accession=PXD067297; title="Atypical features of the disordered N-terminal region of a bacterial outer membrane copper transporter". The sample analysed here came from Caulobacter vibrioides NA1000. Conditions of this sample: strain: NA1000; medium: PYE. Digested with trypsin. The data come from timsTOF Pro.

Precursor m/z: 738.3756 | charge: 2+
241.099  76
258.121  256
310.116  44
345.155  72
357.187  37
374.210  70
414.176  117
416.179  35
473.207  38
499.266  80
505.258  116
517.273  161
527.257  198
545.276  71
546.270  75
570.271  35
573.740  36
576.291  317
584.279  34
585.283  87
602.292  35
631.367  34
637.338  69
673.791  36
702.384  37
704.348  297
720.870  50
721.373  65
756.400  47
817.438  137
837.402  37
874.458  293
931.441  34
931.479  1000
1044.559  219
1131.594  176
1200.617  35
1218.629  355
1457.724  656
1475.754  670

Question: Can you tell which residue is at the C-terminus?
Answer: R, that is, arginine.

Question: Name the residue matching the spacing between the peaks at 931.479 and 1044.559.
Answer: The observed gap, 113.080, agrees with the residue mass of leucine or isoleucine (L/I), 113.084.

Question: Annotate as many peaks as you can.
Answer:
374.210 → y3
505.258 → y4
576.291 → y5
704.348 → y6
817.438 → y7
874.458 → y8
931.479 → y9
1044.559 → y10
1131.594 → y11
1218.629 → y12
258.121 → b2
345.155 → b3
545.276 → b5
602.292 → b6
357.187 → y3-NH3
1200.617 → y12-H2O
414.176 → b4-H2O
527.257 → b5-H2O
584.279 → b6-H2O
517.273 → a5

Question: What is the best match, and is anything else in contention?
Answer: WASSIGGLQAMQAR
ID confidence: 0.99
Other candidates: nothing close

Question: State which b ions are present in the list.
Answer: b2, b3, b5 and b6.

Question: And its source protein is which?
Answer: phosphoserine transaminase (CCNA_03323, A0A0H3CCZ2), residues 269 to 282.